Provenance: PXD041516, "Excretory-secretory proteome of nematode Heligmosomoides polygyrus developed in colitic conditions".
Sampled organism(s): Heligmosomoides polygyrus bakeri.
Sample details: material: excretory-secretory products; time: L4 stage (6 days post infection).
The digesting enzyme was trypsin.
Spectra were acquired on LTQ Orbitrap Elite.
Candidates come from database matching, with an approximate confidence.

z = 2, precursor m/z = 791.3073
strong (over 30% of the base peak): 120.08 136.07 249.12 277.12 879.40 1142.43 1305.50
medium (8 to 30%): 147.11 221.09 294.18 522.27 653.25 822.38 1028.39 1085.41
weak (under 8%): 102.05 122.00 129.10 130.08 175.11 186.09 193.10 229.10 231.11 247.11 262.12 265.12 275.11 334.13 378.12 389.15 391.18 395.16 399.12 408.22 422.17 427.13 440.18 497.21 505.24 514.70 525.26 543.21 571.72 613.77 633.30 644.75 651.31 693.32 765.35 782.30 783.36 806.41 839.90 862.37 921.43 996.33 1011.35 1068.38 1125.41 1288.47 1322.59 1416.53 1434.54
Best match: FEYGGC[Methylthio]GGNENNFK
Confidence in the match: 99%
Mods: methylthio (MMTS) blocking on C6
Chemical formula: C67H92N18O23S2
Theoretical neutral mass: 1580.6024 Da
Error: -1.5 ppm
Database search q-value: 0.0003
Organism: Heligmosomoides polygyrus
Residues the ladder does not order: F13-K14
Peak assignments:
- 102.05: immonium E
- 120.08: immonium F
- 129.10: y1-H2O
- 130.08: y1-NH3
- 136.07: immonium Y
- 193.10: int(YG-CO)
- 221.09: int(YG)
- 249.12: a2
- 262.12: int(NF)
- 277.12: b2
- 294.18: y2
- 408.22: y3
- 422.17: b3-H2O
- 440.18: b3
- 497.21: b4
- 505.24: y4-NH3
- 514.70: y9^2
- 522.27: y4
- 543.21: y10^2
- 571.72: y11^2
- 633.30: y5-H2O
- 644.75: y12-NH3^2
- 651.31: y5
- 653.25: y12^2
- 765.35: y6
- 782.30: parent-H2O^2
- 822.38: y7
- 862.37: y8-NH3
- 879.40: y8
- 1028.39: y9
- 1068.38: y10-NH3
- 1085.41: y10
- 1125.41: y11-NH3
- 1142.43: y11
- 1288.47: y12-NH3
- 1305.50: y12
- 1416.53: y13-H2O
- 1434.54: y13